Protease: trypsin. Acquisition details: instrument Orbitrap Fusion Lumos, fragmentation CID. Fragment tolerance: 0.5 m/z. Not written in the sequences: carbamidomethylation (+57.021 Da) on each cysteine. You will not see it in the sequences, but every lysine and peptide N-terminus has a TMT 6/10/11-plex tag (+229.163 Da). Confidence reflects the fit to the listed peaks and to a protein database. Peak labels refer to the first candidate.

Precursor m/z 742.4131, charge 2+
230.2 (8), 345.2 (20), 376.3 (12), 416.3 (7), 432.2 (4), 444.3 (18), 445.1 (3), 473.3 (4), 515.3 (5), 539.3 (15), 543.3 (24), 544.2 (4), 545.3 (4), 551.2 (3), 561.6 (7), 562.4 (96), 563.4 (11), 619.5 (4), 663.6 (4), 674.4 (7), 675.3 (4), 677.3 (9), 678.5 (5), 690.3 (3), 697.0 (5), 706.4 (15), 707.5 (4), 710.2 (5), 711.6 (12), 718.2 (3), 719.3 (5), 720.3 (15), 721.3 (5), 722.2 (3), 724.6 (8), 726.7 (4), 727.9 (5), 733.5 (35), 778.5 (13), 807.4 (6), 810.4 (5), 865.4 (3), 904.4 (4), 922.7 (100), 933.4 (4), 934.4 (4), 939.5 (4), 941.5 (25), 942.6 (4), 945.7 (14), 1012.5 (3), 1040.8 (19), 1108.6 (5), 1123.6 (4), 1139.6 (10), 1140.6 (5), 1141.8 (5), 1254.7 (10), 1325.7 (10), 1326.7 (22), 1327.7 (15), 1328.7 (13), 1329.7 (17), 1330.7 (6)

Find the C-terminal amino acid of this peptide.
Lysine [K].

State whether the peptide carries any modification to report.
Modifications to report: none.

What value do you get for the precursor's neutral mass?
1482.812 Da = 2 × (m/z − 1.00728).

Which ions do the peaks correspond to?
376.3 -> y1 +K | 562.4 -> y2 +W | 677.3 -> y3 +D | 778.5 -> y4 +T | 941.5 -> y5 +Y | 1139.6 -> y7 +VV | 345.2 -> b1 +D | 444.3 -> b2 +V | 543.3 -> b3 +V | 706.4 -> b4 +Y | 807.4 -> b5 +T | 922.7 -> b6 +D | 1108.6 -> b7 +W | 545.3 -> y2-NH3 | 904.4 -> b6-H2O | 416.3 -> a2 | 515.3 -> a3 | 733.5 -> precursor-H2O^2 | 445.1 -> b2+i | 544.2 -> b3+i | 563.4 -> y2+i | 707.5 -> b4+i | 942.6 -> y5+i | 1140.6 -> y7+i

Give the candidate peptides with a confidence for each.
DVVYTDWK
Match confidence: confident, 99%

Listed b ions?
b1, b2, b3, b4, b5, b6 and b7.

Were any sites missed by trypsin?
Missed sites: 0.